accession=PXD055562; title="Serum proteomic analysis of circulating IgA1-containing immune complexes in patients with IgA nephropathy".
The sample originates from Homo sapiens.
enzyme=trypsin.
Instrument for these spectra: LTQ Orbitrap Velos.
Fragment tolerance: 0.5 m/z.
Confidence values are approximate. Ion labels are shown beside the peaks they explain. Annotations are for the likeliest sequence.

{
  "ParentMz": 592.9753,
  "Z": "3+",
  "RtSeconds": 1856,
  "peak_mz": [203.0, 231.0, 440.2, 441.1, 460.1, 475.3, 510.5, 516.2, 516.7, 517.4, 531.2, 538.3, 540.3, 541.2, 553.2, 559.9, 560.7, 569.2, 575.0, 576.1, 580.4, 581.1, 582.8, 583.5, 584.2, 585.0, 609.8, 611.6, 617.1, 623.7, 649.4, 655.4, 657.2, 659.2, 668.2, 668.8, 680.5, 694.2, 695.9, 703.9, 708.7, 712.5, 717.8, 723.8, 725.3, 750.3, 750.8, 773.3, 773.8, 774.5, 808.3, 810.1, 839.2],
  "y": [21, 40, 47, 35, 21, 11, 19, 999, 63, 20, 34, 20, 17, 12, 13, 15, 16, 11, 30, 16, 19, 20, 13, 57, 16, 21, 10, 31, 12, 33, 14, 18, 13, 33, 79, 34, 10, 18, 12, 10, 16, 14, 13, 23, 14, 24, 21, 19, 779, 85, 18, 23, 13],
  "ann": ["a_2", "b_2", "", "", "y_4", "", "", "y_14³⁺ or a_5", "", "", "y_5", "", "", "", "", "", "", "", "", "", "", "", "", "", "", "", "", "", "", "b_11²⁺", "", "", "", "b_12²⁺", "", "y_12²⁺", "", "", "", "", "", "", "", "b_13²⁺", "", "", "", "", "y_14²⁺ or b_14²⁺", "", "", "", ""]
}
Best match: VMPICLPSKNYAEVGR (0.99)
Mods: none; Formula: C78H129N21O22S2; Theoretical neutral mass: 1775.9062 Da; Explained intensity: 67%; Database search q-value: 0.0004; Observed mass: 1775.904 Da; Order not shown by the fragments: V1-M2, P3-I4, C5-Y11, V14-R16